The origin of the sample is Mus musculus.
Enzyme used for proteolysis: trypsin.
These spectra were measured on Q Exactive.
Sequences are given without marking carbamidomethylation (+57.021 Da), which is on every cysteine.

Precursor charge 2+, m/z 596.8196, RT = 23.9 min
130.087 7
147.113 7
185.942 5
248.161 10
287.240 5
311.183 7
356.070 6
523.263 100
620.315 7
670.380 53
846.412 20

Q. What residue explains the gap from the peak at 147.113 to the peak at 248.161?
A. Gap: 101.048 | Match: threonine (T) | Residue mass: 101.048

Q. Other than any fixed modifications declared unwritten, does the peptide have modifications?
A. No, none.

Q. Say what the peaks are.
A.
- 523.263: b5
- 670.380: y6
- 846.412: b8
- 248.161: y2
- 620.315: b6
- 130.087: y1-NH3
- 147.113: y1
- 311.183: b3

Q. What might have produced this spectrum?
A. PGRPDPPEVTK
Posterior probability: 99%

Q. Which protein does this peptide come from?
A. Titin (Ttn, A2ASS6), residues 20185 to 20195.

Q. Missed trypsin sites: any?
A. Zero missed sites.

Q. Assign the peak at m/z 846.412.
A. Peak at m/z 846.412, assigned b8: the first 8 residues (PGRPDPPE), charge 1+.